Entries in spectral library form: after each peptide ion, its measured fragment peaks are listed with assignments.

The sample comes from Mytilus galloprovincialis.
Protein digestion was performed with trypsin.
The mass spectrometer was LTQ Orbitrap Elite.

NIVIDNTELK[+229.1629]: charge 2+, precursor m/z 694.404
110.071 4
136.870 4
141.102 8
155.118 6
175.119 8
183.114 5
185.165 8
200.139 100 a(2)
228.134 40 b(2)
230.170 20 tag ion
241.073 4
253.242 31
257.255 37
259.275 35
261.269 42
273.417 4
327.203 15 b(3)
375.236 4
376.276 26 y(1)
440.282 4 b(4)
489.360 25 y(2)
618.404 17 y(3)
682.300 4
719.449 19 y(4)
760.780 5
833.492 18 y(5)
930.505 8 y(6)-H2O
931.493 7 y(6)-NH3
931.805 4
948.517 32 y(6)
1026.738 4
1044.577 8 y(7)-NH3
1059.558 7
1061.608 28 y(7)
1087.988 5
1103.624 6
1113.031 5
1160.663 7 y(8)
1259.103 5
1394.670 5
Conf.: 99%

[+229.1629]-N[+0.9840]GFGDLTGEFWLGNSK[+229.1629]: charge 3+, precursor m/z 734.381
102.055 24 immonium E
120.081 49 immonium F
159.092 63 immonium W
230.170 48 tag ion
251.247 38
255.261 36
257.255 60
259.274 65
313.944 22
331.981 24
376.188 25
463.309 33 y(2)
502.371 21
549.946 25
606.313 31 b(4)
634.374 94 y(4)
721.335 100 b(5)
731.220 21
747.458 36 y(5)
790.719 21
801.725 22
834.418 32 b(6)
899.085 26
922.278 22
988.045 21
1049.026 23
1058.907 21
1121.531 86 b(9)
1268.591 38 b(10)
1308.553 23
1382.781 26
1436.575 38
1470.425 25
1488.045 26
1533.383 28
1669.572 28
1679.016 29
1696.361 30
1779.992 29
1975.119 34
Conf.: 95%

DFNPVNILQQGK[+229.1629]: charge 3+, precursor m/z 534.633
101.071 17 immonium Q
120.081 34 immonium F
133.043 12
169.133 24 int(PV-CO)
197.129 17 int(PV)
200.139 20 int(NI-CO)
228.135 11 int(NI)
230.170 47 tag ion
235.107 86 a(2)
251.247 76
257.255 67
259.274 73
261.268 95
263.103 15 b(2)
311.172 77 int(NPV)
376.275 52 y(1)
377.146 19 b(3)
396.259 14
424.255 18 int(PVNI)
425.214 13 int(NPVN)
433.296 100 y(2)
474.198 10 b(4)
490.317 16
513.359 32
544.328 12 y(3)-NH3
561.355 49 y(3)
633.436 11
655.358 10
661.432 12
672.389 32 y(4)-NH3
689.413 48 y(4)
800.393 11 b(7)
802.499 20 y(5)
916.069 12
1029.621 13 y(7)
1282.232 11
1316.388 10
1316.700 11
1429.817 10
1446.215 11
Conf.: 99%

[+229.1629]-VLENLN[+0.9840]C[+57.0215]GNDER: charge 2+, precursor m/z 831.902
158.092 11 y(1)-NH3
175.119 27 y(1)
175.156 8
183.889 9
251.247 61
255.261 59
257.255 71
261.268 86
301.244 31 a(1)
304.161 49 y(2)
314.380 9
329.239 35 b(1)
376.276 14
382.616 9
433.297 14
442.322 13 b(2)
459.333 85
571.365 24 b(3)
657.415 9 a(4)
685.407 31 b(4)
709.166 10
716.427 27
750.283 100 y(6)
770.493 10
798.482 10
865.306 33 y(7)
876.414 12
913.515 16 b(6)
914.172 11
918.885 10
966.300 10
971.151 11
1164.373 11
1217.719 11
1221.485 21 y(10)
1316.900 14
1334.559 29 y(11)
1504.658 39
1507.661 10
1643.726 13
Conf.: 99%

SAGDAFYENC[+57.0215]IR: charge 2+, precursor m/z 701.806
120.080 52 immonium F
136.075 44 immonium Y
159.076 52 b(2)
175.119 23 y(1)
201.123 35
230.170 53
244.092 27 int(AGD)
251.248 100
255.261 69
257.255 65
261.268 72
270.107 24
271.176 25 y(2)-NH3
331.125 28 b(4)
489.358 40
562.276 32 y(4)
617.766 22
637.101 23
658.362 25
659.466 33
691.321 44 y(5)
741.871 24
774.491 64
854.385 95 y(6)
917.617 22
925.194 26
1001.451 99 y(7)
1015.539 22
1045.096 25
1058.604 29
1072.480 33 y(8)
1112.711 23
1123.093 27
1197.676 30
1230.702 27
1244.526 25 y(10)
1339.035 27
1350.460 26
1363.961 27
1407.137 31
Conf.: 99%